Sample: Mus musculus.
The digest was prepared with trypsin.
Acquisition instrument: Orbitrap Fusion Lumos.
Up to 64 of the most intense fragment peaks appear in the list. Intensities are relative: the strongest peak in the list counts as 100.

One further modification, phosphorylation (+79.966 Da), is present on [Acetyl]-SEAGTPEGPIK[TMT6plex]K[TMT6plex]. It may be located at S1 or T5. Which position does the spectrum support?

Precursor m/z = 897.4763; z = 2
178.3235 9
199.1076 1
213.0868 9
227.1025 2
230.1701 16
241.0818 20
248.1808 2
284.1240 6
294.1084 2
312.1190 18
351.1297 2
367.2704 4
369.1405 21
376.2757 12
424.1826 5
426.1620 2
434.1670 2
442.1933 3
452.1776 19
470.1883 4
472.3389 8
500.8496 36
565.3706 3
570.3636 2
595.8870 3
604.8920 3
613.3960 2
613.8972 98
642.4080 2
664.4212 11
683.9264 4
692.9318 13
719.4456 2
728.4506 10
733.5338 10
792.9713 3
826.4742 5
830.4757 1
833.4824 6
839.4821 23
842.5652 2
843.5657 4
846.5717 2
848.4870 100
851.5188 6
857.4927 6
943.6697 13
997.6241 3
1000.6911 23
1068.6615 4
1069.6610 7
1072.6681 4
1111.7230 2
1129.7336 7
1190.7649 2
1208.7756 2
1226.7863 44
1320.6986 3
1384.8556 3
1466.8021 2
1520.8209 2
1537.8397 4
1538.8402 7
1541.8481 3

The site that agrees with y8(2+) at 664.4212, y9(2+) at 692.9318 and y10(2+) at 728.4506 is S1 and not T5. Site: S1. Peptide: [Acetyl]-S[Phospho]EAGTPEGPIK[TMT6plex]K[TMT6plex].

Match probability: 0.99
Marked peaks:
* 376.2757 = y1
* 733.5338 = y2
* 943.6697 = y4
* 1000.6911 = y5
* 1129.7336 = y6
* 565.3706 = y6(2+)
* 1226.7863 = y7
* 613.8972 = y7(2+)
* 664.4212 = y8(2+)
* 1384.8556 = y9
* 692.9318 = y9(2+)
* 728.4506 = y10(2+)
* 792.9713 = y11(2+)
* 1111.7230 = y6-H2O
* 1208.7756 = y7-H2O
* 604.8920 = y7-H2O(2+)
* 683.9264 = y9-H2O(2+)
* 719.4456 = y10-H2O(2+)
* 241.0818 = b2-H3PO4
* 312.1190 = b3-H3PO4
* 369.1405 = b4-H3PO4
* 470.1883 = b5-H3PO4
* 1320.6986 = b11-H3PO4
* 848.4870 = parent-H3PO4(2+)
* 199.1076 = internal TP
* 227.1025 = internal PE
* 284.1240 = internal PEG
* 851.5188 = internal PEGPIK[TMT6plex]
* 230.1701 = whole tag